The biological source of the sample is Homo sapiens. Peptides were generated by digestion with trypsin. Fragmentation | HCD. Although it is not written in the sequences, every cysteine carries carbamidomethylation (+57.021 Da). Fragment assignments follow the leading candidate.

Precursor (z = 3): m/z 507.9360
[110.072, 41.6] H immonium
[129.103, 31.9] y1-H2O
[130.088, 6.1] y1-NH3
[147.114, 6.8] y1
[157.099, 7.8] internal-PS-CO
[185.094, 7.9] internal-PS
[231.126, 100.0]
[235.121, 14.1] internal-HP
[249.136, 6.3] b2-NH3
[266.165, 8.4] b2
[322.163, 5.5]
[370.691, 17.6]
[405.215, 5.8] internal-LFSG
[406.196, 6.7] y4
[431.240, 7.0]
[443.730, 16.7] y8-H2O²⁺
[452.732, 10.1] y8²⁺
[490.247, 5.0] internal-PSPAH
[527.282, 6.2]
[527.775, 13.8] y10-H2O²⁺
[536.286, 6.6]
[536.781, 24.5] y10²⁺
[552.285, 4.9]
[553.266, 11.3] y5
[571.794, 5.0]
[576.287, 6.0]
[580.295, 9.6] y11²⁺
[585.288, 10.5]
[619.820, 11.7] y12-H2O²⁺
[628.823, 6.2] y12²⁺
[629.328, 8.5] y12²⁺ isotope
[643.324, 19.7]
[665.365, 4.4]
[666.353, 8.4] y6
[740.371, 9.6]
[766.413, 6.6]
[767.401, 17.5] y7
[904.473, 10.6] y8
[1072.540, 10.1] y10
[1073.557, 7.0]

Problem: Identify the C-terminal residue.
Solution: That is lysine (K).

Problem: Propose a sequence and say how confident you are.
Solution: {"KHPSPAHTLFSGN[Deamidated]K": 0.99}

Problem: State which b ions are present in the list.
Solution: b2.

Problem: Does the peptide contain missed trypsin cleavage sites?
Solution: 1 altogether: after K1.

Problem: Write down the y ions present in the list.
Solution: y1, y4, y5, y6, y7, y8, y10, y11 and y12.